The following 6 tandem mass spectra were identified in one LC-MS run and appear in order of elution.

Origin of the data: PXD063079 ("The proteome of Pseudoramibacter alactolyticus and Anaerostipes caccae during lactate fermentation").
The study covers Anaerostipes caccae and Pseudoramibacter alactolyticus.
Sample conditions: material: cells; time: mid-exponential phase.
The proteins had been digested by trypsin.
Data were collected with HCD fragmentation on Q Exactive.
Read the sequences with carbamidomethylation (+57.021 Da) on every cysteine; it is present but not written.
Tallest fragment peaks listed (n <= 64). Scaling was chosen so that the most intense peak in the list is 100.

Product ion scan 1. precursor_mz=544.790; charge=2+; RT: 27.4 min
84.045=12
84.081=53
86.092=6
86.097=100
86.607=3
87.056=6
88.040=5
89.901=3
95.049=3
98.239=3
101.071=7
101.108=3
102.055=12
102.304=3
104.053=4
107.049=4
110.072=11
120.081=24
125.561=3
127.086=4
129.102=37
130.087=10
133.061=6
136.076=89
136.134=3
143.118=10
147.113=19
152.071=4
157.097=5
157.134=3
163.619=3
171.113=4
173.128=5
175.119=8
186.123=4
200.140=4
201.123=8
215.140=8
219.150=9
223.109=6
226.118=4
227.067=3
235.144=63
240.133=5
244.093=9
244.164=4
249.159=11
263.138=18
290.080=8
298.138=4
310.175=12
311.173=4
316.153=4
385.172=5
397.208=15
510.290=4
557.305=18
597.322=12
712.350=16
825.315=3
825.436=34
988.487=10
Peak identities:
- y1, 147.11
- y2, 310.18
- y3, 397.21
- y4, 510.29
- y5, 597.32
- y6, 712.35
- y7, 825.44
- y8, 988.49
- b2, 263.14
- y1-H2O, 129.10
- y1-NH3, 130.09
- a2, 235.14
- SL-CO internal, 173.13
- SL internal, 201.12
- immonium K-NH3, 84.08
- immonium L/I, 86.10
- immonium D, 88.04
- immonium K, 101.11
- immonium Y, 136.08
Peptide call: VYIDSLSYK via the M+1 peak, 99%
Modifications: none
Intensity explained: 66%
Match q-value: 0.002
Source protein: Hsp90 protein (ANACAC_01070, B0MBQ0)
Position in protein: 135-143
Observed mass: 1087.565 Da (M+1 peak)
Stretches of unproven order: none

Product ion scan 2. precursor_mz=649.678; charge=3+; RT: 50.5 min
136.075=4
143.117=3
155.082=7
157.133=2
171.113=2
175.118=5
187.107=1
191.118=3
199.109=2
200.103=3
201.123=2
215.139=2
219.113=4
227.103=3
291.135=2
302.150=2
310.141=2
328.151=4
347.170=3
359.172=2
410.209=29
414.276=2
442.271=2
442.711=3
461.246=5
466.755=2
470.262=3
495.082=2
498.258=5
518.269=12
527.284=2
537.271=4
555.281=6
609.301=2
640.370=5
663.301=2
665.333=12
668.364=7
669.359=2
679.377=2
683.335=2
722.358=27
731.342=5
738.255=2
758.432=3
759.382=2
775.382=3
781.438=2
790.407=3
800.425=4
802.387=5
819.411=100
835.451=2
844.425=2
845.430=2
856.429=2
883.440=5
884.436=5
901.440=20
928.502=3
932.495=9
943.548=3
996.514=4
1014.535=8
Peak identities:
- y1, 175.12
- y4, 461.25
- y5, 518.27
- y6, 665.33
- y7, 722.36
- y8, 819.41
- y8^2+, 410.21
- y9, 932.50
- y9^2+, 466.76
- y16^2+, 800.43
- b2, 219.11
- b3, 347.17
- b7, 731.34
- b8, 844.43
- b9, 901.44
- b10, 1014.54
- y8-NH3, 802.39
- b9-H2O, 883.44
- b10-H2O, 996.51
- a2, 191.12
- GL-CO internal, 143.12
- PG internal, 155.08
- GL internal, 171.11
- PE-CO internal, 199.11
- AQ internal, 200.10
- PE internal, 227.10
- PGF internal, 302.15
- PET-H2O internal, 310.14
- PET internal, 328.15
- PGFG internal, 359.17
- PETGL internal, 498.26
- PETGLG internal, 555.28
- b8 isotope, 845.43
- b9-H2O isotope, 884.44
Peptide call: FAQPETGLGILPGFGGTQR via the M+1 peak, 99%
Modifications: none
Intensity explained: 81%
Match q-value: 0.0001
Source protein: short-chain-enoyl-CoA hydratase (crt, B0MIP1)
Position in protein: 138-156
Observed mass: 1946.012 Da (M+1 peak)
Stretches of unproven order: F1-A2, P4-G7, G16-Q18

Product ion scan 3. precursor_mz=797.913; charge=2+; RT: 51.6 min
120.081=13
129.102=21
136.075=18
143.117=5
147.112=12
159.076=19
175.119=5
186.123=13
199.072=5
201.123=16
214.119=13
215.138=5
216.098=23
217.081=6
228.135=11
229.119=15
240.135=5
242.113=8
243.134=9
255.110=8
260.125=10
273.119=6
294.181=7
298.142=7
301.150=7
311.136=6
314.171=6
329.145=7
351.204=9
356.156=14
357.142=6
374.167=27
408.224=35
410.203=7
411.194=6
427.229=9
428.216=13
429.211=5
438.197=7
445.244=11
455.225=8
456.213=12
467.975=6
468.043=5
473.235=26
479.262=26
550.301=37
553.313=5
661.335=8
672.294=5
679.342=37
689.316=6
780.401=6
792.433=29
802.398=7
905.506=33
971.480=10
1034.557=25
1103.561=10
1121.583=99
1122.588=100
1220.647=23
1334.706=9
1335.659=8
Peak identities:
- y1, 147.11
- y2, 294.18
- y3, 351.20
- y4, 408.22
- y5, 479.26
- y6, 550.30
- y7, 679.34
- y8, 792.43
- y9, 905.51
- y10, 1034.56
- y11, 1121.58
- y12, 1220.65
- y13, 1334.71
- b2, 159.08
- b3, 260.13
- b4, 374.17
- b5, 473.24
- b7, 689.32
- b8, 802.40
- y1-H2O, 129.10
- y7-H2O, 661.34
- y11-H2O, 1103.56
- b3-H2O, 242.11
- b4-H2O, 356.16
- b4-NH3, 357.14
- b5-H2O, 455.23
- b5-NH3, 456.21
- b7-NH3, 672.29
- a5, 445.24
- NV-CO internal, 186.12
- SE-H2O internal, 199.07
- NV internal, 214.12
- EL-CO internal, 215.14
- TN internal, 216.10
- SE internal, 217.08
- EL internal, 243.13
- GTN-H2O internal, 255.11
- GTN internal, 273.12
- NVS internal, 301.15
- IEA internal, 314.17
- EAAG internal, 329.15
- immonium F, 120.08
- y11 isotope, 1122.59
Peptide call: TGTNVSELIEAAGGFK via the M+1 peak, 99%
Modifications: none
Intensity explained: 82%
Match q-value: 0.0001
Source protein: Ion-translocating oxidoreductase complex subunit C (rnfC, B0MDN1)
Position in protein: 303-318
Observed mass: 1593.811 Da (M+1 peak)
Stretches of unproven order: T1-G2

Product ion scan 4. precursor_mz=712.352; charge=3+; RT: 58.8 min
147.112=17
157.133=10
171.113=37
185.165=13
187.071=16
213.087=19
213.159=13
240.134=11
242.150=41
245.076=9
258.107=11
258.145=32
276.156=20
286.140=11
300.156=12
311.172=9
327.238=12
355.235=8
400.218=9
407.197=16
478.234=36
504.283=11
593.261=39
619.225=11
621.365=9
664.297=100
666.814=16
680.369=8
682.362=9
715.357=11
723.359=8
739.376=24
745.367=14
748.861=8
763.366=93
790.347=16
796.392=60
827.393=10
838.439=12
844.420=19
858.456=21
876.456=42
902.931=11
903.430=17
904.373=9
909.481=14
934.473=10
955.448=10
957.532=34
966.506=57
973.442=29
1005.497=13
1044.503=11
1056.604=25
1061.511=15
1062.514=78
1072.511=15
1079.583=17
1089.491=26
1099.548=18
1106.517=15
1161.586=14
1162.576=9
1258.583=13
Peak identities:
- y1, 147.11
- y2, 276.16
- y3, 407.20
- y4, 478.23
- y5, 593.26
- y6, 664.30
- y7, 763.37
- y8, 876.46
- y9, 1005.50
- y10, 1062.51
- y11, 1161.59
- b2, 171.11
- b3, 242.15
- b4, 355.24
- b8, 715.36
- b10, 973.44
- b11, 1072.51
- b13, 1258.58
- y2-H2O, 258.15
- y10-H2O, 1044.50
- a4, 327.24
- LV-CO internal, 185.17
- GE internal, 187.07
- LV internal, 213.16
- DE internal, 245.08
- ADA internal, 258.11
- EVG internal, 286.14
- GEL internal, 300.16
Peptide call: VAAISASDEEVGELVADAMEK via the M+1 peak, 99%
Modifications: none
Intensity explained: 56%
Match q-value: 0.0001
Source protein: Chaperonin GroEL (groL, B0MGN8)
Position in protein: 146-166
Observed mass: 2134.034 Da (M+1 peak)
Stretches of unproven order: V1-A2, S5-D8

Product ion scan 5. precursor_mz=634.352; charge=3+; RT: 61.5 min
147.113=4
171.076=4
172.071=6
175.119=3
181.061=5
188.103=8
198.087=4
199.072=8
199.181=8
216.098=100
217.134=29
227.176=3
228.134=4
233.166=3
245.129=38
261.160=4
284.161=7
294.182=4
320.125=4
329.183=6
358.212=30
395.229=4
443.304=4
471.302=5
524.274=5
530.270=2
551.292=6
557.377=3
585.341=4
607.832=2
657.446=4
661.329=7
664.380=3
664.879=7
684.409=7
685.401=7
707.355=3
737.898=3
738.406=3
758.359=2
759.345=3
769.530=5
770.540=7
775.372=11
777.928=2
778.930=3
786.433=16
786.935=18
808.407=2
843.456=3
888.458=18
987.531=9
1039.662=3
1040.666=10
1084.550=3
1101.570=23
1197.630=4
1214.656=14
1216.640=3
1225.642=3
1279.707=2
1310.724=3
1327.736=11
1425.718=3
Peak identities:
- y1, 147.11
- y2, 294.18
- y3, 395.23
- y4, 524.27
- y5, 661.33
- y6, 775.37
- y7, 888.46
- y8, 987.53
- y9, 1101.57
- y9^2+, 551.29
- y10, 1214.66
- y10^2+, 607.83
- y11, 1327.74
- y11^2+, 664.38
- y12^2+, 737.90
- y13^2+, 786.43
- b2, 216.10
- b3, 329.18
- y9-NH3, 1084.55
- y10-NH3, 1197.63
- y11-NH3, 1310.72
- y13-NH3^2+, 777.93
- b2-H2O, 198.09
- b2-NH3, 199.07
- a2, 188.10
- LI-CO internal, 199.18
- PF-CO internal, 217.13
- LI internal, 227.18
- NI internal, 228.13
- FL-CO internal, 233.17
- PF internal, 245.13
- FL internal, 261.16
- IPF internal, 358.21
- PFLIN internal, 585.34
- PFLINV internal, 684.41
- y11^2+ isotope, 664.88
- y13^2+ isotope, 786.94
Peptide call: TNIPFLINVLNHETFK via the M+1 peak, 99%
Modifications: none
Intensity explained: 80%
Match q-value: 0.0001
Source protein: Pyruvate carboxylase (pyc, B0MJ44)
Position in protein: 429-444
Observed mass: 1900.034 Da (M+1 peak)
Stretches of unproven order: T1-N2

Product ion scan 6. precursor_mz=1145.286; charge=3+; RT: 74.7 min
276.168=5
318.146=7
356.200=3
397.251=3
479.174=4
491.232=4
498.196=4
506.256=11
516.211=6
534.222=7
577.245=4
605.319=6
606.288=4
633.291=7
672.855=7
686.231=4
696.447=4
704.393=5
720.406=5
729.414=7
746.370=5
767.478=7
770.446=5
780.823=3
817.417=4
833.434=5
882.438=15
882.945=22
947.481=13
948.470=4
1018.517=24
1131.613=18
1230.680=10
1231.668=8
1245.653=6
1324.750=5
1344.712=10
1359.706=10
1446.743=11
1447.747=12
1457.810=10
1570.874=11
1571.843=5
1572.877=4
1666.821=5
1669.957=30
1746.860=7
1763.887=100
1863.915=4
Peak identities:
- y2, 276.17
- y4, 506.26
- y5, 605.32
- y6, 704.39
- y7, 833.43
- y8, 947.48
- y9, 1018.52
- y10, 1131.61
- y11, 1230.68
- y12, 1359.71
- y13, 1446.74
- y15, 1666.82
- y16, 1763.89
- y16^2+, 882.44
- b8, 767.48
- b12, 1245.65
- b13, 1344.71
- b13^2+, 672.86
- b14, 1457.81
- b14^2+, 729.41
- b15, 1570.87
- b16, 1669.96
- y16-NH3, 1746.86
- b14-H2O^2+, 720.41
- PGY internal, 318.15
- TFDD internal, 479.17
- PGYSE internal, 534.22
- PGYSEV internal, 633.29
- y16^2+ isotope, 882.95
- y13 isotope, 1447.75
Peptide call: GKLIGQGITFDDVLLVPGYSEVIANEVVTETR via the M+1 peak, 99%
Modifications: none
Intensity explained: 83%
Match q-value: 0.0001
Source protein: Inosine-5'-monophosphate dehydrogenase (guaB, B0MGB3)
Position in protein: 2-33
Observed mass: 3432.836 Da (M+1 peak)
Stretches of unproven order: G1-I8, T9-D12, G18-Y19, T29-E30, T31-R32